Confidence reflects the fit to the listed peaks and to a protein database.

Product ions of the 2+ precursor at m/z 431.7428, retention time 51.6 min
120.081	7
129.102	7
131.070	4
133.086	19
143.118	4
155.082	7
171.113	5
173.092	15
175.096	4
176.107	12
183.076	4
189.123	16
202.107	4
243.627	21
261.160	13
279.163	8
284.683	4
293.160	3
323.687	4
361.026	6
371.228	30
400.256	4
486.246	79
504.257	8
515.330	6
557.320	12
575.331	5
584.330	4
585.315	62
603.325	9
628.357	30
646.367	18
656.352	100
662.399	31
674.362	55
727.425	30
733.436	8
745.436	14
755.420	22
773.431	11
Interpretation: EAFRVAVA
Confidence: high, 99%
PTMs: none
Formula: C39H63N11O11
Share of listed intensity explained: 71%
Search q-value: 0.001
Neutral mass: 861.471 Da
Assigned peaks: 120.081 -> immonium F, 171.113 -> y2-H2O, 173.092 -> a2, 183.076 -> b2-H2O, 189.123 -> y2, 243.627 -> b4-H2O^2, 293.160 -> b5-H2O^2, 486.246 -> b4-H2O, 504.257 -> b4, 515.330 -> y5, 575.331 -> a5, 585.315 -> b5-H2O, 603.325 -> b5, 646.367 -> a6, 656.352 -> b6-H2O, 662.399 -> y6, 674.362 -> b6, 733.436 -> y7, 745.436 -> a7, 755.420 -> b7-H2O, 773.431 -> b7

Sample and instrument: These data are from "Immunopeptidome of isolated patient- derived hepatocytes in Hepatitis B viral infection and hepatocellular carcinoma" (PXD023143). Origin (species): Homo sapiens. Sample details: extract: HLA-I bound peptides (immunoprecipitation). The experiment did not involve protease digestion of the sample. Run on Orbitrap Fusion Lumos, fragmented with HCD.